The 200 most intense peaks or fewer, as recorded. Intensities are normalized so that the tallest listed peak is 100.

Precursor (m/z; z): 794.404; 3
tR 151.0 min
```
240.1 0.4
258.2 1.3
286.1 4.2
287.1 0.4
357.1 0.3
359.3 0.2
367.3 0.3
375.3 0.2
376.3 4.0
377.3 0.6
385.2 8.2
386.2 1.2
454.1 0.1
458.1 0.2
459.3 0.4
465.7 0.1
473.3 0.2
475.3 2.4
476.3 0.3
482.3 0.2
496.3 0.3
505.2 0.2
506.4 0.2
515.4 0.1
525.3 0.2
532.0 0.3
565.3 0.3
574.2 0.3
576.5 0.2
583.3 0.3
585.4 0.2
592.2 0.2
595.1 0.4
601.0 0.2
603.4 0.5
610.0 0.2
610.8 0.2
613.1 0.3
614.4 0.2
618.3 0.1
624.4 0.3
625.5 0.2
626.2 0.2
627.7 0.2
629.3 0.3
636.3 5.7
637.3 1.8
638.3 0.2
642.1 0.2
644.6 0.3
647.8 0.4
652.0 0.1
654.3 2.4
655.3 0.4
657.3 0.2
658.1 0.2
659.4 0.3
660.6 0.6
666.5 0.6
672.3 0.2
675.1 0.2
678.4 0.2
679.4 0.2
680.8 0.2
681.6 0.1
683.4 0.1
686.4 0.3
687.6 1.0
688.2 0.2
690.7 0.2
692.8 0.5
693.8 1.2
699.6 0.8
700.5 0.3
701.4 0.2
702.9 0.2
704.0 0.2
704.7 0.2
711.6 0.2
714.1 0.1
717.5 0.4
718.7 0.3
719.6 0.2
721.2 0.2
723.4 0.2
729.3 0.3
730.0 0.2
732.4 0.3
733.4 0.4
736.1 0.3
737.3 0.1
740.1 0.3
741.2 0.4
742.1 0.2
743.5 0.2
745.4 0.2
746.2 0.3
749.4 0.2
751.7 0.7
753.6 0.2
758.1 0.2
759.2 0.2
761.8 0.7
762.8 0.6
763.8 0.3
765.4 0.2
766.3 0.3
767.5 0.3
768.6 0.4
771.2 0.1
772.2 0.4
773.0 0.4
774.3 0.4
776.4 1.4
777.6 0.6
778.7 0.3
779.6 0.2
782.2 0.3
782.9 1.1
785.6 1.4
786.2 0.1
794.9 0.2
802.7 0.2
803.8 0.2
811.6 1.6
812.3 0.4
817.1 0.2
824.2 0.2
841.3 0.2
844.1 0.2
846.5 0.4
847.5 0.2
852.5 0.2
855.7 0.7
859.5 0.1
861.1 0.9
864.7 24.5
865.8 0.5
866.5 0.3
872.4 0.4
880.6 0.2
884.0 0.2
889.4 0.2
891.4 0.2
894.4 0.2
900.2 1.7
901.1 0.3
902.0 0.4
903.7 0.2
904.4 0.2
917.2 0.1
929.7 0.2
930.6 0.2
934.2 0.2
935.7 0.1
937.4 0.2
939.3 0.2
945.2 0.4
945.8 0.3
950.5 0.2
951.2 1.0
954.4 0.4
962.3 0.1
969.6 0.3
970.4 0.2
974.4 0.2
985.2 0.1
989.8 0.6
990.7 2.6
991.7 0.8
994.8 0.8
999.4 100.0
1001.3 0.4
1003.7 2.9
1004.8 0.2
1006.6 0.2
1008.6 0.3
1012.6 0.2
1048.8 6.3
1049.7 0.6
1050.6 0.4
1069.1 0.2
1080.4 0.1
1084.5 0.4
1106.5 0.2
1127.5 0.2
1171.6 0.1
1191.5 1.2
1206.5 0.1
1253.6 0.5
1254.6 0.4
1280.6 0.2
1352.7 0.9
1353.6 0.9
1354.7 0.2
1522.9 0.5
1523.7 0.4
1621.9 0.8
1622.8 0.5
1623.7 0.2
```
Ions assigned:
* 286.1 = b3
* 376.3 = y1
* 377.3 = y1+i
* 385.2 = b4
* 386.2 = b4+i
* 475.3 = y2
* 476.3 = y2+i
* 636.3 = b7-H2O
* 637.3 = b7-H2O+i
* 654.3 = b7
* 655.3 = b7+i
* 864.7 = y13(2+)
* 999.4 = y16(2+)
* 1003.7 = b19(2+)
* 1048.8 = y17(2+)
Potential peptides:
* [Acetyl]-SGVVPTAPEQPTEEAENQVK[TMT6plex] [0.90]
Modifications: acetylation on the N-terminus and a TMT 6/10/11-plex tag on K20
Theoretical neutral mass: 2380.1961 Da
Explained intensity: 72%
Measured neutral mass: 2380.190 Da

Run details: The sample was taken from Rattus norvegicus. Sample details: strain: Han Wistar (RjHan:WI); time: 12 weeks on diet; diet: CDAA and CSAA animals mixed in one TMT plex. Digestion: trypsin. Instrument: Orbitrap Fusion Lumos, CID. Fragment tolerance: 0.5 m/z.